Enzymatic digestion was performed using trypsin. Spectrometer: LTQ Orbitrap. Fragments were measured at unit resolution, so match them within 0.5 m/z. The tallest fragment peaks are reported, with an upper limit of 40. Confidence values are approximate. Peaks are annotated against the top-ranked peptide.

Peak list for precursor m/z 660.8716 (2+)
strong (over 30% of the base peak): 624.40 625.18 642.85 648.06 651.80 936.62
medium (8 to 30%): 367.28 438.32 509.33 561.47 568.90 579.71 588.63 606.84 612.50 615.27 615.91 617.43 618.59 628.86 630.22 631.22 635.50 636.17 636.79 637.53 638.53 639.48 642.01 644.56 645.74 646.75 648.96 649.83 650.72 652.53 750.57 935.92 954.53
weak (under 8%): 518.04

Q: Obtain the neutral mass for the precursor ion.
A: From (m/z − 1.00728) × 2 we get 1319.729 Da.

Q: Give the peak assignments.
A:
438.32: y3+ +AWR(+6)
509.33: y4+ +A
637.53: y5+ +Q
750.57: y6+ +L
936.62: y8+ +GE
518.04: y9++ +V
568.90: y10++ +T
954.53: b10+
367.28: y2+ or b4-H2O+
651.80: p-H2O++

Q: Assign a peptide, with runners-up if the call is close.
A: LATVGELQAAWR(+6)
P(correct): 99%